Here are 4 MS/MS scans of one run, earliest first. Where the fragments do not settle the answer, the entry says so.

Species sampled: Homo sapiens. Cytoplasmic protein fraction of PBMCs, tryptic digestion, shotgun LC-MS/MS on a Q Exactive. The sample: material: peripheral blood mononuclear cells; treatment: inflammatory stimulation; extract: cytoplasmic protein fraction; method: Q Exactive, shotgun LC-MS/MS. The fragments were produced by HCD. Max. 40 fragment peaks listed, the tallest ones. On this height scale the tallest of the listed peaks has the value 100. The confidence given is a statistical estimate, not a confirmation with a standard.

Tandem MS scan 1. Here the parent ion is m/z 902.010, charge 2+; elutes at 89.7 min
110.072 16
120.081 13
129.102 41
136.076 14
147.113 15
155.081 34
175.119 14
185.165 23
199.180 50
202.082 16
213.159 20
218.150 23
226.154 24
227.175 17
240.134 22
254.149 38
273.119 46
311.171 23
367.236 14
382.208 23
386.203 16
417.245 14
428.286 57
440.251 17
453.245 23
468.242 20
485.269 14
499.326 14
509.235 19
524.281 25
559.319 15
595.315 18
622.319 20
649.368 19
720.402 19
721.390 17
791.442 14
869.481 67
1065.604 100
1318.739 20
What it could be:
1. LVTGNPGVPVPAAAAAAAQK (confidence 90%)
PTMs: none
Monoisotopic mass: 1802.0050 Da
Annotation: {"y1": 147.11, "y4": 417.25, "y6": 559.32, "y10": 869.48, "y12": 1065.60, "y15": 1318.74, "b2": 213.16, "b5": 485.27, "y1-18": 129.10, "b5-17": 468.24, "b7-17": 622.32, "b8-18": 720.40, "b8-17": 721.39, "a2": 185.17, "int(PAA)": 240.13, "int(PGV)": 254.15, "int(TGN)": 273.12, "int(PAAA)": 311.17, "int(PAAAA)": 382.21, "int(PAAAAA)": 453.25}

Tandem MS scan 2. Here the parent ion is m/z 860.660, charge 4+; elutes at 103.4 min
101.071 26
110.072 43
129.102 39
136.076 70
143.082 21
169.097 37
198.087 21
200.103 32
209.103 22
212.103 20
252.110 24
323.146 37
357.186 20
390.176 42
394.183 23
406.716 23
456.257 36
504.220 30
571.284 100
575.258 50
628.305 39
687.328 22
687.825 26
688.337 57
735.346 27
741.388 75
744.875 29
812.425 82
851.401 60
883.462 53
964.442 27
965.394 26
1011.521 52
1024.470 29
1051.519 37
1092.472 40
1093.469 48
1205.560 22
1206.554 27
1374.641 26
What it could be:
1. RAEVN(+0.98)GLAAQGKYEGSGEDGGAAAQSLYIANHAY (confidence 90%)
PTMs: deamidation on N5
Monoisotopic mass: 3438.6076 Da
Annotation: {"y3": 390.18, "y4": 504.22, "y5": 575.26, "y6": 688.34, "y7": 851.40, "y9": 1051.52, "b3": 357.19, "b4": 456.26, "b5": 571.28, "b6": 628.31, "b7": 741.39, "b8": 812.43, "b8^2+": 406.72, "b9": 883.46, "b10": 1011.52, "b14^2+": 744.88, "b21^2+": 1024.47, "int(AA)": 143.08, "int(AQ)": 200.10, "int(HA)": 209.10, "int(NH)": 252.11, "int(ANH)": 323.15, "int(ANHA)": 394.18, "immonium Q": 101.07, "immonium H": 110.07, "immonium Y": 136.08}

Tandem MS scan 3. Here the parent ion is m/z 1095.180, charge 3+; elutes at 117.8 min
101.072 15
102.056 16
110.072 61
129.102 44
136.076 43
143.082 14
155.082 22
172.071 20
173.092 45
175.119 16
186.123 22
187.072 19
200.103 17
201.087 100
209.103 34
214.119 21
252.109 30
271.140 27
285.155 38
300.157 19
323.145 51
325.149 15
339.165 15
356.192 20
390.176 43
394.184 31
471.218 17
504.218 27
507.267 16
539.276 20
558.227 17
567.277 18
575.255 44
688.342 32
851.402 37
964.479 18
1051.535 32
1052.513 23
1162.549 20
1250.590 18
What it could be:
1. AEVNGLAAQGKYEGSGEDGGAAAQSLYIANHAY selected as M+1 (confidence 70%)
2. AEVNGLAAQ(+0.98)GKYEGSGEDGGAAAQSLYIANHAY (confidence 10%)
3. AEVN(+0.98)GLAAQGKYEGSGEDGGAAAQSLYIANHAY (confidence 5%)
Annotation (top candidate): {"y3": 390.18, "y4": 504.22, "y5": 575.26, "y6": 688.34, "y7": 851.40, "y8": 964.48, "b2": 201.09, "b3": 300.16, "b5": 471.22, "y5-17": 558.23, "y10-17": 1162.55, "b6-17": 567.28, "a2": 173.09, "int(AA)": 143.08, "int(NG)": 172.07, "int(GK)": 186.12, "int(EG)": 187.07, "int(AQ)": 200.10, "int(HA)": 209.10, "int(VN)": 214.12, "int(NH)": 252.11, "int(VNG)": 271.14, "int(NGL)": 285.16, "int(ANH)": 323.15, "int(NGLA)": 356.19, "int(ANHA)": 394.18, "immonium Q": 101.07, "immonium E": 102.06, "immonium H": 110.07, "immonium Y": 136.08}

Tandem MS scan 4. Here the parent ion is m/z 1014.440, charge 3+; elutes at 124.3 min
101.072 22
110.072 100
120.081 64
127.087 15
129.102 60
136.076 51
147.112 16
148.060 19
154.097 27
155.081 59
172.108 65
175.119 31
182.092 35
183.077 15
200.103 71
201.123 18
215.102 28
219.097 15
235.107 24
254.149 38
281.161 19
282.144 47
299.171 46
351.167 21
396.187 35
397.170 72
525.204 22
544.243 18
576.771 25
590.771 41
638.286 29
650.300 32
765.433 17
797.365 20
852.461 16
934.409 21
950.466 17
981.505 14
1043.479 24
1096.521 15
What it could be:
1. QAVDFLSNEGHIYSTVDDDHFKSTDAE selected as M+1 (confidence 50%)
2. QAVDFLSN(+0.98)EGHIYSTVDDDHFKSTDAE (confidence 40%)
Annotation (top candidate): {"y1": 148.06, "y2": 219.10, "y6": 650.30, "y7": 797.37, "b2": 200.10, "b3": 299.17, "b2-18": 182.09, "b2-17": 183.08, "b3-18": 281.16, "b3-17": 282.14, "b4-18": 396.19, "b4-17": 397.17, "b5-17": 544.24, "b10-18": 1043.48, "b11-18^2+": 590.77, "a1": 101.07, "a2": 172.11, "int(LS)": 201.12, "int(VD)": 215.10, "immonium H": 110.07, "immonium F": 120.08, "immonium Y": 136.08}